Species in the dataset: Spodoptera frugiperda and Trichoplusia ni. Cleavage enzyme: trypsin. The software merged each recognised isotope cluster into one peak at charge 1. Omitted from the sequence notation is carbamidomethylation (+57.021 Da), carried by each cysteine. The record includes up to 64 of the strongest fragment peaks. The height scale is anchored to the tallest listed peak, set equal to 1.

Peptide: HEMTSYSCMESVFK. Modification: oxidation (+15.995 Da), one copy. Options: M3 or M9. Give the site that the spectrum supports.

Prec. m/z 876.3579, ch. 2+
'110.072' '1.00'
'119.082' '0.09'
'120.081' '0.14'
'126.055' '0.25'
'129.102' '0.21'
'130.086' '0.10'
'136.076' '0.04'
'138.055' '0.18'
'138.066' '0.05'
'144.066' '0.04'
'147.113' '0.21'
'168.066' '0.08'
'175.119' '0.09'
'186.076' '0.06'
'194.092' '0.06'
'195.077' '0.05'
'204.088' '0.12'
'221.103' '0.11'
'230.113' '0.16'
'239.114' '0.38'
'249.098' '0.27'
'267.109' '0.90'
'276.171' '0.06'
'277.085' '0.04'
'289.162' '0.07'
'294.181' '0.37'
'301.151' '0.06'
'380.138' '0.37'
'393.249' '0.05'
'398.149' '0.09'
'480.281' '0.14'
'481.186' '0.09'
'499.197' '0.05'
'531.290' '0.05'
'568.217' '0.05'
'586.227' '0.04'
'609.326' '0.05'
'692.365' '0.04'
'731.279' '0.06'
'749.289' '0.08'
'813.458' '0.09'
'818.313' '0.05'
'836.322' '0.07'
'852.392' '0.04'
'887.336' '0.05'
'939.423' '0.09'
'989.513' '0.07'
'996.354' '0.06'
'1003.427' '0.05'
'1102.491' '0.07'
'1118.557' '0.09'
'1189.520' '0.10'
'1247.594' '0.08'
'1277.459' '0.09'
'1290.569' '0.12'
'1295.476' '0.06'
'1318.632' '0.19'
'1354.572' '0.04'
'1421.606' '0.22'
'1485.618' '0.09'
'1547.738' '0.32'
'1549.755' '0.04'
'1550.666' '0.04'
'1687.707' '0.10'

The signal assigned to b3 at 398.149, b6 at 749.289 and b7 at 836.322 is compatible with M9 and not with M3. site: M9 | peptide: HEMTSYSCM(ox)ESVFK.

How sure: firm
Peaks accounted for: 147.113 -> y1, 294.181 -> y2, 393.249 -> y3, 480.281 -> y4, 609.326 -> y5, 1003.427 -> y8, 1354.572 -> y11, 1485.618 -> y12, 267.109 -> b2, 398.149 -> b3, 499.197 -> b4, 586.227 -> b5, 749.289 -> b6, 836.322 -> b7, 996.354 -> b8, 129.102 -> y1-H2O, 130.086 -> y1-NH3, 276.171 -> y2-H2O, 692.365 -> y6-CH4SO, 852.392 -> y7-CH4SO, 939.423 -> y8-CH4SO, 1102.491 -> y9-CH4SO, 1189.520 -> y10-CH4SO, 1290.569 -> y11-CH4SO, 1421.606 -> y12-CH4SO, 249.098 -> b2-H2O, 380.138 -> b3-H2O, 481.186 -> b4-H2O, 568.217 -> b5-H2O, 731.279 -> b6-H2O, 818.313 -> b7-H2O, 239.114 -> a2, 277.085 -> internal M(ox)E, 110.072 -> H immonium, 120.081 -> F immonium, 136.076 -> Y immonium